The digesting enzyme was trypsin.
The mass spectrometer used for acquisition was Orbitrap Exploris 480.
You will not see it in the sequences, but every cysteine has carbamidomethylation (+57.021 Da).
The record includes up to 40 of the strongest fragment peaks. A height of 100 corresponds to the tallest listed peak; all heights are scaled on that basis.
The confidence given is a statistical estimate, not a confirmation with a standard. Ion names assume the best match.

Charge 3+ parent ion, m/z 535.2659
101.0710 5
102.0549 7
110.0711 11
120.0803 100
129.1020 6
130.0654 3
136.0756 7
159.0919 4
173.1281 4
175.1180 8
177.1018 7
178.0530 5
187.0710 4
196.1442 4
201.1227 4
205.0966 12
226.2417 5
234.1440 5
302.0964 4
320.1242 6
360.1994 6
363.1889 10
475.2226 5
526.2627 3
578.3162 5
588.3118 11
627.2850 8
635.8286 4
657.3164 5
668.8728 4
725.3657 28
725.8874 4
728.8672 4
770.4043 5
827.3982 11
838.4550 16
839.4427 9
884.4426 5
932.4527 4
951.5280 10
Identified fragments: y1 at 175.1180, y3 at 360.1994, y4 at 475.2226, y5 at 588.3118, y6 at 725.3657, y6²⁺ at 363.1889, y7 at 838.4550, y8 at 951.5280, y10²⁺ at 578.3162, y11²⁺ at 635.8286, y13²⁺ at 728.8672, b2 at 205.0966, a2 at 177.1018, internal GE at 187.0710, internal GED at 302.0964, internal DGF at 320.1242, immonium E at 102.0549, immonium H at 110.0711, immonium F at 120.0803
First choice: FGEDGFLIHLDNAR, 0.99
Modifications: none | Elemental formula: C72H106N20O22 | Calculated monoisotopic mass: 1602.7791 Da | Precursor mass error: -2.0 ppm | Share of listed intensity explained: 70% | Backbone bonds with an ion: 11 of 13 | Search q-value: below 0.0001 | Residues whose order the peaks leave open: G5-F6, N12-A13